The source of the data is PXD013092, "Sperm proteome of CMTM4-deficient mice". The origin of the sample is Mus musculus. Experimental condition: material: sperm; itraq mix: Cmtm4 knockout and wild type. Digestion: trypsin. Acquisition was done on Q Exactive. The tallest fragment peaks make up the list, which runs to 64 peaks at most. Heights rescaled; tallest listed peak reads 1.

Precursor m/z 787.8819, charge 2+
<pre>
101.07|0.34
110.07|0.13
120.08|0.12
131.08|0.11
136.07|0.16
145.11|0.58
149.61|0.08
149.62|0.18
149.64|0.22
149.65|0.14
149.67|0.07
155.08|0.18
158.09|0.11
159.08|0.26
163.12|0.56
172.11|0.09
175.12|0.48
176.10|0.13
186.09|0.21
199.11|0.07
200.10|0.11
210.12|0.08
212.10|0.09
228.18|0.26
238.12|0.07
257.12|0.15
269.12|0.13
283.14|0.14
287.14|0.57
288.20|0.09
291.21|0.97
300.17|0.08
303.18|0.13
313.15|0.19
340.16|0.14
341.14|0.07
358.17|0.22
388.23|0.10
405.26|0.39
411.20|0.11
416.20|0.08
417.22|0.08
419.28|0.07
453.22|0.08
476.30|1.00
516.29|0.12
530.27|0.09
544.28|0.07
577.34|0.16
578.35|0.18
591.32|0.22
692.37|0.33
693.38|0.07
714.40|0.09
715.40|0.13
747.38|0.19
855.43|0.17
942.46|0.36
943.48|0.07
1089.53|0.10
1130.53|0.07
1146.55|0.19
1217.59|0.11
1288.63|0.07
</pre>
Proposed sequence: TGQAAGFSYTDANK(+144.10), probability 99%
Calculated mass: 1573.7494 Da
Precursor error: -0.1 ppm
Intensity explained: 60%
Cleavages seen: 12 of 13
From protein: Cytochrome c, somatic (Cycs, P62897)
Protein positions: 41-54
Measured neutral mass: 1573.749 Da
Residues whose order the peaks leave open: T1-G2
Peak annotations:
y1 +K(+144.10)	291.21
y2 +N	405.26
y3 +A	476.30
y4 +D	591.32
y5 +T	692.37
y6 +Y	855.43
y7 +S	942.46
y8 +F	1089.53
y9 +G	1146.55
y10 +A	1217.59
y11 +A	1288.63
b2 +TG	159.08
b3 +Q	287.14
b4 +A	358.17
y2-NH3	388.23
b3-H2O	269.12
b4-H2O	340.16
b4-NH3	341.14
b5-H2O	411.20
a2	131.08
int. GQ-CO	158.09
int. QA-CO	172.11
int. GQ	186.09
int. QA	200.10
int. GQA	257.12
Q immonium	101.07
F immonium	120.08
Y immonium	136.07
cleaved tag	145.11